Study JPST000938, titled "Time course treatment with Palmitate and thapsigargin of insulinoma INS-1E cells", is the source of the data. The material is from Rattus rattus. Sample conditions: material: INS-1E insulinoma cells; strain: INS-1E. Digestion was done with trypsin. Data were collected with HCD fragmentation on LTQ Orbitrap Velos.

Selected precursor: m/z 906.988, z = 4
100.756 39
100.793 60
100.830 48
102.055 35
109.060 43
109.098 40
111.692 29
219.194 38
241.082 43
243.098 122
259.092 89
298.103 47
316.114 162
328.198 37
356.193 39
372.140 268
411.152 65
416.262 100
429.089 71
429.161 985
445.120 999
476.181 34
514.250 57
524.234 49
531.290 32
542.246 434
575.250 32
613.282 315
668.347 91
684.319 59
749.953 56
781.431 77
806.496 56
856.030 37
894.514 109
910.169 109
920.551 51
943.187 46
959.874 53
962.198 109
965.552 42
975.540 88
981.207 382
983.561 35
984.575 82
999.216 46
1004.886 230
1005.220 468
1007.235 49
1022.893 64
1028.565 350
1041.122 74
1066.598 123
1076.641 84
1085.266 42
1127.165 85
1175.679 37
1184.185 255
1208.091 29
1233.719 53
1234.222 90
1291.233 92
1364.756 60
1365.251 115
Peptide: [+42.0106]-AEEGIAAGGVM[+15.9949]DVNTALQEVLK[+304.2054]TALIHDGLAR, probability 0.99
Molecular formula: C149[13C]7H262N43[15N]O52S | Share of listed intensity explained: 77% | Cleavages seen: 27 of 31 | Residues the ladder does not order: A1-E2, G29-R32
Assignments: [(416.262, "y4"), (531.290, "y5"), (668.347, "y6"), (781.431, "y7"), (894.514, "y8"), (965.552, "y9"), (1066.598, "y10"), (749.953, "y11^2"), (806.496, "y12^2"), (856.030, "y13^2"), (920.551, "y14^2"), (984.575, "y15^2"), (1041.122, "y16^2"), (1076.641, "y17^2"), (1127.165, "y18^2"), (1184.185, "y19^2"), (1233.719, "y20^2"), (1291.233, "y21^2"), (1364.756, "y22^2"), (910.169, "y22^3"), (943.187, "y23^3"), (962.198, "y24^3"), (981.207, "y25^3"), (1004.886, "y26^3"), (1028.565, "y27^3"), (1085.266, "y29^3"), (243.098, "b2"), (372.140, "b3"), (429.161, "b4"), (542.246, "b5"), (613.282, "b6"), (684.319, "b7"), (1175.679, "y19-NH3^2"), (411.152, "b4-H2O"), (524.234, "b5-H2O"), (514.250, "a5"), (241.082, "internal-EE-H2O"), (259.092, "internal-EE"), (298.103, "internal-EEG-H2O"), (316.114, "internal-EEG"), (476.181, "internal-M[+15.9949]DVN"), (102.055, "E immonium"), (1005.220, "y26^3 M+1"), (1234.222, "y20^2 M+1"), (1365.251, "y22^2 M+1")]